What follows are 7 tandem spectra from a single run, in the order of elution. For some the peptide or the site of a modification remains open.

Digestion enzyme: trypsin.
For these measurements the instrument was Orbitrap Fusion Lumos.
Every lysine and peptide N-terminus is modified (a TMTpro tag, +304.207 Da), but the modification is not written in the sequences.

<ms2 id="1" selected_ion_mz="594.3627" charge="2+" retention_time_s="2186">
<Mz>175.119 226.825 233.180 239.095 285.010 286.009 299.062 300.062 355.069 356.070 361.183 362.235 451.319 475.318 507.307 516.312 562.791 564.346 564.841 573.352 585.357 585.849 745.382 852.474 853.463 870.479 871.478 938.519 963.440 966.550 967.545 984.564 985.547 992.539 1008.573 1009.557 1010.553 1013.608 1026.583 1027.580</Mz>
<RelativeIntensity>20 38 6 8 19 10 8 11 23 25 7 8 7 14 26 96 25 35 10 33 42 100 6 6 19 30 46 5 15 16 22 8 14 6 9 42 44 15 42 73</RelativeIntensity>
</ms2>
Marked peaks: y1+ (175.119), y3+ (361.183), b1+ (362.235), b2+ (475.318), b7++ (507.307), p-H2O++ (585.357), p-NH3++ (585.849), b7+ (1013.608)
Putative peptide: GLPVRGQ(deam)R (0.40)

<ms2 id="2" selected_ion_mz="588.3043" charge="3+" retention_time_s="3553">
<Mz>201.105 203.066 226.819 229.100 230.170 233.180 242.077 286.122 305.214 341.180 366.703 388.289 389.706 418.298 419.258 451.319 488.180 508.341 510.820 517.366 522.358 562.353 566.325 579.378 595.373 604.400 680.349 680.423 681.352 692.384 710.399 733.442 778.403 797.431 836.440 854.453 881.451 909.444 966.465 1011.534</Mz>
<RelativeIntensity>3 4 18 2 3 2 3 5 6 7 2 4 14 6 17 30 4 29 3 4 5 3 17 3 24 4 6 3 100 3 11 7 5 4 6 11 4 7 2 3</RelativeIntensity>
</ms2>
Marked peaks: int. PM-CO (201.105), int. SD (203.066), int. PM (229.100), int. PMG (286.122), intact tag (305.214), b1+ (419.258), y1+ (451.319), int. PMGSD (488.180), y2+ (508.341), b2+ (566.325), y3+ (595.373), b3+ (681.352), y4-H2O+ (692.384), y4+ (710.399), b4+ (778.403), y5+ (797.431), y6-H2O+ (836.440), y6+ (854.453), a5+ (881.451), b5+ (909.444), b6+ (966.465)
Putative peptide: NFDPMGSDSGK (0.99)
Theoretical neutral mass: 1761.8853 Da
Specificity: one end was not made by the enzyme

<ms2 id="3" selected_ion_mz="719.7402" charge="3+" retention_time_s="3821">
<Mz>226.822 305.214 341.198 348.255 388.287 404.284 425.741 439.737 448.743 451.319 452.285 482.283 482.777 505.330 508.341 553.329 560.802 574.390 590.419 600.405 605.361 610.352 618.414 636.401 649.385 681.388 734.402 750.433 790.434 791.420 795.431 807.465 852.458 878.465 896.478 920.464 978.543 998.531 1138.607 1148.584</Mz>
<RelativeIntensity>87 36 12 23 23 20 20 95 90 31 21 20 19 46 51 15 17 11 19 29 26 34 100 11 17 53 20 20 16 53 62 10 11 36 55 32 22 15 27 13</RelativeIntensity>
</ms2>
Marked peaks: intact tag (305.214), y1+ (451.319), y2+ (508.341), y4+ (636.401), b4+ (649.385), b5+ (750.433), y6-NH3+ (790.434), y6+ (807.465), b7+ (978.543)
Putative peptide: TGSVTLDVGDVGNGAGK at M+2 (0.75)

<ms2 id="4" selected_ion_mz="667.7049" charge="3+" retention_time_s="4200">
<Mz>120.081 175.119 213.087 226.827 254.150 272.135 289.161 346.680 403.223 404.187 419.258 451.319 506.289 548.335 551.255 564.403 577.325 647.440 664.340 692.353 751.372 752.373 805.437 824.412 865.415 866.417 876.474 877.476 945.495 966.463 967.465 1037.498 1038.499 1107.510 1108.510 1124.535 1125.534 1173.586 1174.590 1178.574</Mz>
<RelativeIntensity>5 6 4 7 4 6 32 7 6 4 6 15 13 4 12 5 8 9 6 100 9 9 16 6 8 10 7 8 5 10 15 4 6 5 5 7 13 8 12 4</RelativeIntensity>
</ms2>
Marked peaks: Imm-F (120.081), y1+ (451.319), y3+ (647.440), b5+ (824.412)
Putative peptide: DM(ox)GTVVFPDAPVK at M+1 (0.40) or NVDKQTQDFAAR (0.05)

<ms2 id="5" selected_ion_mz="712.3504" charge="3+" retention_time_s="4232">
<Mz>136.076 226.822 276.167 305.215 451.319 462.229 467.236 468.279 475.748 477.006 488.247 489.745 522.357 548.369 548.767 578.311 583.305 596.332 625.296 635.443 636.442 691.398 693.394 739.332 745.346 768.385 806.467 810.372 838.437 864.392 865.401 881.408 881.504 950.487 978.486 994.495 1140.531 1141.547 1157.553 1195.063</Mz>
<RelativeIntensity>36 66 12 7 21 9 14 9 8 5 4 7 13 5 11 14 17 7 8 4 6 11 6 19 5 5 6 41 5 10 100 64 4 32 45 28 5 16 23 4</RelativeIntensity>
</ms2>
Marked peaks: Imm-Y (136.076), y2+ (276.167), intact tag (305.215), y4+ (462.229), b1+ (468.279), b2+ (583.305), y5+ (625.296), y6+ (739.332), b4+ (768.385), y7+ (810.372), y8-NH3+ (864.392), b5+ (865.401), y8+ (881.408), a6+ (950.487), b6+ (978.486), y9+ (994.495), y10-NH3+ (1140.531), b7+ (1141.547), y10+ (1157.553)
Putative peptide: YDANN(-nh3)IYLAANYGETR (0.70)

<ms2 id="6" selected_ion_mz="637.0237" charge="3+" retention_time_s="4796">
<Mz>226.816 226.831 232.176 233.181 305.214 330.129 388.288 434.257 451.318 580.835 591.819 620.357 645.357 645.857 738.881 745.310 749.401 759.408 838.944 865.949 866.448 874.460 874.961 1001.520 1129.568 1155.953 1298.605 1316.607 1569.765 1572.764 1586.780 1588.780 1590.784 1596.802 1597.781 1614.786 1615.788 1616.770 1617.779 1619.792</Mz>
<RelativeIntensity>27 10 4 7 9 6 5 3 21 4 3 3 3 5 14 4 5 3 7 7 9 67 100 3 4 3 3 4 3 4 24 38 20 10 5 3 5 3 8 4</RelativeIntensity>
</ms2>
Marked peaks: nothing assigned
Putative peptide: none found

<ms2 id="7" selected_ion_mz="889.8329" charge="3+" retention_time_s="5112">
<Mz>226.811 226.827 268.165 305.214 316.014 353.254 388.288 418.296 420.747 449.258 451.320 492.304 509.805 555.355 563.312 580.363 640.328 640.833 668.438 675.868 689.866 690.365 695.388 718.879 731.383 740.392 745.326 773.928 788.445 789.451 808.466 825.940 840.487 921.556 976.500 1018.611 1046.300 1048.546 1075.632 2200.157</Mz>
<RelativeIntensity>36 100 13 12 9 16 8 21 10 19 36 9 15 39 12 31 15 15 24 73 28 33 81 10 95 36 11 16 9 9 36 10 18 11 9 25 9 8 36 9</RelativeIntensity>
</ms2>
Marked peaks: int. IGP (268.165), intact tag (305.214), b1+ (418.296), b5++ (420.747), b6++ (449.258), y1+ (451.320), y6++ (509.805), b2+ (555.355), b8++ (563.312), y2+ (580.363), b10++ (640.328), b10++ M+1 (640.833), b3+ (668.438), b11++ (689.866), b11++ M+1 (690.365), y3+ (695.388), b12-H2O++ (731.383), b12++ (740.392), y4+ (808.466), b5+ (840.487), y5+ (921.556), y6+ (1018.611), y18-NH3++ (1048.546), y7+ (1075.632), b19-NH3+ (2200.157)
Putative peptide: LHIGDGLDN(-nh3)GVTIGPLIDEK (0.75)